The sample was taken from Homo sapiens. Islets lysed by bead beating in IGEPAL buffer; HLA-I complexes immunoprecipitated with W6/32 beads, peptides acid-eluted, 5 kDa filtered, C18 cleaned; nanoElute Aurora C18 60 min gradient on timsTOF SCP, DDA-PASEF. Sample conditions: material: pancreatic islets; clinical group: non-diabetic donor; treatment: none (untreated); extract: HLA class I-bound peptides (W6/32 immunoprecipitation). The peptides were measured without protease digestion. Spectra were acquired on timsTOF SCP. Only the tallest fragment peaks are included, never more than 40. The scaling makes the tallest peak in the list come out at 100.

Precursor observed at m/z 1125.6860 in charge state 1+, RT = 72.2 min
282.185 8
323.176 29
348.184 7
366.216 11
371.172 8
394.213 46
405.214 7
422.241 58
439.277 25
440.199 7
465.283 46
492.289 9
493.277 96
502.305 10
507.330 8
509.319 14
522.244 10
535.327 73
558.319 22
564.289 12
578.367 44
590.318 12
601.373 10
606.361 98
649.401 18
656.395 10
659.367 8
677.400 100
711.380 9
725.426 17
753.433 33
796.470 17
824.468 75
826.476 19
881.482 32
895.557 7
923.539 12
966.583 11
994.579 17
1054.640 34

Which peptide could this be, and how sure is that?
APPQVLAFGLL
Reliability: 99%

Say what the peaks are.
b7 at 677.400, b6 at 606.361, b5 at 493.277, b8 at 824.468, int. PPQVL at 535.327, int. PPQV at 422.241, b4 at 394.213, a5 at 465.283, a6 at 578.367, y10 at 1054.640, b9 at 881.482, int. PPQ at 323.176, a7 at 649.401, b10 at 994.579, a8 at 796.470, a10 at 966.583, a4 at 366.216

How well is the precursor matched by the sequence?
theoretical_mz=1125.6667; error=+17.2 ppm.

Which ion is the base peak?
The annotation at m/z 677.400 is b7, which stands for the first 7 residues (APPQVLA), charge 1+.